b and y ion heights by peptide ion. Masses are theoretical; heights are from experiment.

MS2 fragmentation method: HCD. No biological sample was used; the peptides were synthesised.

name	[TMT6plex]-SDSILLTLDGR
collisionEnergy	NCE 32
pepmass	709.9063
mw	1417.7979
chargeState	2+
      mass     Height annotation
   175.119          8         y1
   232.140        100         y2
   317.202          4         b1
   432.229         28         b2
   519.261          8         b3
   561.299          4         y5
   632.345         20         b4
   674.383          4         y6
   745.429         28         b5
   787.467          8         y7
   858.513         20         b6
   959.561         12         b7
   987.583         20         y9
  1102.610          4        y10
  1187.672         48         b9

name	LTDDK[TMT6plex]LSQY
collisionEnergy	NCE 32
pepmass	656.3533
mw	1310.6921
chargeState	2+
      mass     Height annotation
   182.081         19         y1
   215.139         21         b2
   310.140         11         y2
   397.172          8         y3
   401.729         13      b5 2+
   445.193          4         b4
   458.271          6      b6 2+
   501.787          4      b7 2+
   802.451        100         b5
   867.514         17         y5
   915.535         58         b6
   982.541         19         y6
  1002.567         44         b7
  1097.568         59         y7
  1198.615         15         y8

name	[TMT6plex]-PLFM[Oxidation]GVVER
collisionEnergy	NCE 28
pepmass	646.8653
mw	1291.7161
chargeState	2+
      mass     Height annotation
   175.119        100         y1
   304.162          6         y2
   327.223          3         b1
   403.230          5         y3
   440.307         45         b2
   502.298          3         y4
   587.375         63         b3
   706.355          5         y6
   734.411          8         b4
   791.432         19         b5
   853.424          7         y7
   890.501         23         b6
   966.508          4         y8
   989.569         12         b7
  1118.612         18         b8

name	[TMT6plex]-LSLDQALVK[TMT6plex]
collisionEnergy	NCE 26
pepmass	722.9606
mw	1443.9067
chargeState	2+
      mass     Height annotation
   343.254         42         b1
   376.276         63         y1
   430.286         19         b2
   475.344         26         y2
   543.370         19         b3
   588.428         19         y3
   658.397        100         b4
   659.465         13         y4
   786.456         18         b5
   787.524         72         y5
   857.493         25         b6
   902.551         26         y6
   970.577         29         b7
  1015.635         15         y7
  1069.646         41         b8
  1102.667         49         y8

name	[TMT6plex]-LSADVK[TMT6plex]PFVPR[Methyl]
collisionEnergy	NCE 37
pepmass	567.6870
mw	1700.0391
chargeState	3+
      mass     Height annotation
   189.135         33         y1
   286.187         20         y2
   315.192          2      y5 2+
   343.254         30         b1
   385.256          5         y3
   430.286         14         b2
   493.821          8      y6 2+
   501.323          9         b3
   532.324          4         y4
   536.842         85      b6 2+
   543.355        100      y7 2+
   585.368          5      b7 2+
   600.869          6      y8 2+
   616.350         89         b4
   629.377         49         y5
   636.387          5      y9 2+
   658.903         40      b8 2+
   679.903         23     y10 2+
   708.437         24      b9 2+
   715.419         11         b5
   986.635          2         y6
  1358.799          1        y10

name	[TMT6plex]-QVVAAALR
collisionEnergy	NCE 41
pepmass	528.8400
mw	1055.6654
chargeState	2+
      mass     Height annotation
   175.119        100         y1
   288.203          4         y2
   358.229         39         b1
   359.240          4         y3
   430.277         11         y4
   457.297         33         b2
   501.314         14         y5
   556.366         35         b3
   600.383         15         y6
   627.403         49         b4
   698.440         49         b5
   699.451         30         y7
   769.477         33         b6

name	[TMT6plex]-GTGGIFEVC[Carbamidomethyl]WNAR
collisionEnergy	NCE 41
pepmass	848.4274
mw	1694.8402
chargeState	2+
      mass     Height annotation
   175.119         73         y1
   246.156         20         y2
   287.192         33         b1
   360.199         11         y3
   388.239         26         b2
   445.261         12         b3
   502.282         53         b4
   546.278         16         y4
   615.366         81         b5
   706.309         14         y5
   762.435         52         b6
   805.377         30         y6
   891.477        100         b7
   934.420         10         y7
   990.546         28         b8
  1081.488         14         y8
  1150.576         13         b9
  1194.572          3         y9
  1251.594          5        y10
  1308.615         13        y11
  1409.663          4        y12
  1450.699          3        b11
  1521.736          7        b12

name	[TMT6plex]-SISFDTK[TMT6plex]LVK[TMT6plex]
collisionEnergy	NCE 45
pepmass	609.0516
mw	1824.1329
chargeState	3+
      mass     Height annotation
   317.202        100         b1
   376.276         84         y1
   430.286         38         b2
   473.347          7      y4 2+
   475.344         46         y2
   517.318         38         b3
   523.871         38      y5 2+
   588.428         37         y3
   619.363         18      b7 2+
   654.918          5      y7 2+
   664.387         12         b4
   675.905         11      b8 2+
   698.434          7      y8 2+
   725.440          3      b9 2+
   754.976          3      y9 2+
   779.414         85         b5
   880.461         20         b6
  1161.761          4         y6